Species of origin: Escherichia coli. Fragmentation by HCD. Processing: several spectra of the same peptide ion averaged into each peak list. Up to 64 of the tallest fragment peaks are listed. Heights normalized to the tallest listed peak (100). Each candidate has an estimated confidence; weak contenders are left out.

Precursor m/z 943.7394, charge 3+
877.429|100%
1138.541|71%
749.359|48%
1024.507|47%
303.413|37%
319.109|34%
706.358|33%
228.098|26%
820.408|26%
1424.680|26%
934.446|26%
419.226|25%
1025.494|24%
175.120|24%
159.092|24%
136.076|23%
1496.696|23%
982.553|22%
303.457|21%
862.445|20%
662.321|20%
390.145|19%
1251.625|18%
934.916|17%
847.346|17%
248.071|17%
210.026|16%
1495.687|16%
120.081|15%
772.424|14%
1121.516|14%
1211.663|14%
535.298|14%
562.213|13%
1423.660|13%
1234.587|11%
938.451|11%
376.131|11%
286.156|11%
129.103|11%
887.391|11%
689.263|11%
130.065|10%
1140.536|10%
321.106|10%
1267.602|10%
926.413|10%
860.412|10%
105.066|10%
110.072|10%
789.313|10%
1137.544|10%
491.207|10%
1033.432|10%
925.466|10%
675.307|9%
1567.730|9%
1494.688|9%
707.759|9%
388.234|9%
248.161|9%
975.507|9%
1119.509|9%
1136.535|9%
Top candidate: YW[Trp->Kynurenin]HDGGQWNDDAELNFGNGNFNVR, probability 80%; YWHDGGQW[Trp->Kynurenin]NDDAELNFGNGNFNVR, probability 10%
Positional isomers that this scan does not fully resolve.
Protein: Nucleoside-specific channel-forming protein Tsx (tsx, P0A927); Location: 257-280; Taxon: Escherichia coli
What each peak is for the leading candidate:
877.429|100% <y8>
1138.541|71% <y10>
749.359|48% <unknown>
1024.507|47% <y9>
303.413|37% <unknown>
319.109|34% <unknown>
706.358|33% <y6>
228.098|26% <unknown>
820.408|26% <y7>
1424.680|26% <unknown>
934.446|26% <unknown>
419.226|25% <unknown>
1025.494|24% <y9 13C>
175.120|24% <y1>
159.092|24% <imm. W>
136.076|23% <imm. Y>
1496.696|23% <unknown>
982.553|22% <unknown>
303.457|21% <unknown>
862.445|20% <unknown>
662.321|20% <unknown>
390.145|19% <unknown>
1251.625|18% <y11>
934.916|17% <unknown>
847.346|17% <unknown>
248.071|17% <unknown>
210.026|16% <unknown>
1495.687|16% <unknown>
120.081|15% <imm. F>
772.424|14% <unknown>
1121.516|14% <y10-NH3>
1211.663|14% <unknown>
535.298|14% <y4>
562.213|13% <unknown>
1423.660|13% <unknown>
1234.587|11% <y11-NH3>
938.451|11% <unknown>
376.131|11% <unknown>
286.156|11% <unknown>
129.103|11% <unknown>
887.391|11% <unknown>
689.263|11% <unknown>
130.065|10% <unknown>
1140.536|10% <unknown>
321.106|10% <unknown>
1267.602|10% <unknown>
926.413|10% <unknown>
860.412|10% <y8-NH3>
105.066|10% <unknown>
110.072|10% <imm. H>
789.313|10% <unknown>
1137.544|10% <unknown>
491.207|10% <b3>
1033.432|10% <unknown>
925.466|10% <unknown>
675.307|9% <unknown>
1567.730|9% <unknown>
1494.688|9% <unknown>
707.759|9% <unknown>
388.234|9% <y3>
248.161|9% <unknown>
975.507|9% <unknown>
1119.509|9% <unknown>
1136.535|9% <unknown>